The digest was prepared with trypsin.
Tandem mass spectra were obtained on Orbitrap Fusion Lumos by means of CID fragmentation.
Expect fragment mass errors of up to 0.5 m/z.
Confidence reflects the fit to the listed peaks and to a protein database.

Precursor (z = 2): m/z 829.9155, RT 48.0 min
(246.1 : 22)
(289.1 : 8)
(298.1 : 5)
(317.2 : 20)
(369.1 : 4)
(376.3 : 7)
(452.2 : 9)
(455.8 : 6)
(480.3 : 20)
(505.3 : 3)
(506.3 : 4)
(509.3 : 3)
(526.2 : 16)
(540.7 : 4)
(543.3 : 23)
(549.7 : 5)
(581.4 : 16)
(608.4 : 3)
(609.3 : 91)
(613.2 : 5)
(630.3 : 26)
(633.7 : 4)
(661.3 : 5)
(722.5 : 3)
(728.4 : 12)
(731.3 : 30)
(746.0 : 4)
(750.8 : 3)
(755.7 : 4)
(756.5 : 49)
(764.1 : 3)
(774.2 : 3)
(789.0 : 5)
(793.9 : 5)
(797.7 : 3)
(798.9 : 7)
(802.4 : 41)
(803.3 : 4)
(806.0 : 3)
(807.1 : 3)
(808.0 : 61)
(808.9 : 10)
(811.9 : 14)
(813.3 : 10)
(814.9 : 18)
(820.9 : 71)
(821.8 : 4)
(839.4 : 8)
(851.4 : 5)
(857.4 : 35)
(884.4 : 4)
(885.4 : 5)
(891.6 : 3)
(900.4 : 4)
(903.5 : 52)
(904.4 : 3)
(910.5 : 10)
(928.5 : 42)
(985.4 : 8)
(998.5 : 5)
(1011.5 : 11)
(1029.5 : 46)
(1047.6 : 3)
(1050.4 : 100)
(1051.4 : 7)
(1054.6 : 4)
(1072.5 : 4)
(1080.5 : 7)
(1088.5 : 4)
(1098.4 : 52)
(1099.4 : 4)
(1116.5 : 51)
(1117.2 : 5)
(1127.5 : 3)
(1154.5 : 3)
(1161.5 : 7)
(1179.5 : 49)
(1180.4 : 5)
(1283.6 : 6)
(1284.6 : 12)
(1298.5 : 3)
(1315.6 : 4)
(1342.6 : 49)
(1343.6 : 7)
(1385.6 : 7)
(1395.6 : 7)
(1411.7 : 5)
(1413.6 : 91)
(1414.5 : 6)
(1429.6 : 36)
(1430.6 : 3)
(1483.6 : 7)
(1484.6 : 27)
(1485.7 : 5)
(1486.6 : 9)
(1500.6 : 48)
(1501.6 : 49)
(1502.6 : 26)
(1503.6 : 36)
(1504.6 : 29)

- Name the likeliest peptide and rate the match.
  [+229.1629]-SYEFTATSPAEAR
How sure: near certain, 99%

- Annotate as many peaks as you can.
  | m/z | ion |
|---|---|
| 246.1 | y2+ |
| 289.1 | a1+ |
| 317.2 | b1+ |
| 452.2 | a2+ |
| 480.3 | b2+ |
| 526.2 | y5-NH3+ or y10++ |
| 543.3 | y5+ |
| 581.4 | a3+ |
| 609.3 | b3+ |
| 613.2 | y6-NH3+ |
| 630.3 | y6+ |
| 728.4 | a4+ |
| 731.3 | y7+ |
| 756.5 | b4+ |
| 802.4 | y8+ |
| 803.3 | y8+ M+1 |
| 820.9 | parent-H2O++ |
| 839.4 | b5-H2O+ |
| 857.4 | b5+ |
| 885.4 | y9-H2O+ |
| 903.5 | y9+ |
| 904.4 | y9+ M+1 |
| 910.5 | b6-H2O+ |
| 928.5 | b6+ |
| 1011.5 | b7-H2O+ |
| 1029.5 | b7+ |
| 1050.4 | y10+ |
| 1051.4 | y10+ M+1 |
| 1088.5 | a8+ |
| 1098.4 | b8-H2O+ |
| 1099.4 | b8-H2O+ M+1 |
| 1116.5 | b8+ |
| 1161.5 | y11-H2O+ |
| 1179.5 | y11+ |
| 1180.4 | y11+ M+1 |
| 1284.6 | b10+ |
| 1342.6 | y12+ |
| 1343.6 | y12+ M+1 |
| 1395.6 | b11-H2O+ |
| 1413.6 | b11+ |
| 1414.5 | b11+ M+1 |
| 1484.6 | b12+ |
| 1485.7 | b12+ M+1 |